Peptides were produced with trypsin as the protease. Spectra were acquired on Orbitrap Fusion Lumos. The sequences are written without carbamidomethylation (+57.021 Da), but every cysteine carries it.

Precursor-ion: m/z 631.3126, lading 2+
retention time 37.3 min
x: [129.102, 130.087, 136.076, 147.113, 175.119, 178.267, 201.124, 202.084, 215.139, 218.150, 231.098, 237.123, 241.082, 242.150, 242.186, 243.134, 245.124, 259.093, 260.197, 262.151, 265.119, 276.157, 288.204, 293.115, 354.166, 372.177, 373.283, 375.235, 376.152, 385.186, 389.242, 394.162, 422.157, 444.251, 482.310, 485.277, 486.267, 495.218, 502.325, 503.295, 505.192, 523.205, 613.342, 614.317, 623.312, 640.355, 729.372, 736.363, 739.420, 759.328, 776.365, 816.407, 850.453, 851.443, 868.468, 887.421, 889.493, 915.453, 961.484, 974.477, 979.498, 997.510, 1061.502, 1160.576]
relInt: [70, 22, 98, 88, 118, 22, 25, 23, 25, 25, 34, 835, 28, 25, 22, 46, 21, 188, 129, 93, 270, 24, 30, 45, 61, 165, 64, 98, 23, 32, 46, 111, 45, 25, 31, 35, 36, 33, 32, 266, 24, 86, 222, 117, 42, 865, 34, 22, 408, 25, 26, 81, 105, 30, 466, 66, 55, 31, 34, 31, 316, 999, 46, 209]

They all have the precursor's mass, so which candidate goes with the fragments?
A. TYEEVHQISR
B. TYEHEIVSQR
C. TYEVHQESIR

A, which is TYEEVHQISR. The matched b and y ions number 13 for A, 6 for B and 8 for C.

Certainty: almost certain
Peak annotations:
  136.076 imm Y
  175.119 y1+
  201.124 int(IS)
  231.098 int(EE-CO)
  237.123 a2+
  241.082 int(EE-H2O)
  242.150 int(QI)
  245.124 y2-NH3+
  259.093 int(EE)
  262.151 y2+
  265.119 b2+
  293.115 int(YE)
  375.235 y3+
  376.152 b3-H2O+
  394.162 b3+
  422.157 int(YEE)
  486.267 y4-NH3+
  495.218 int(EEVH)
  503.295 y4+
  505.192 b4-H2O+
  523.205 b4+
  640.355 y5+
  739.420 y6+
  759.328 b6+
  850.453 y7-H2O+
  851.443 y7-NH3+
  868.468 y7+
  979.498 y8-H2O+
  997.510 y8+
  1160.576 y9+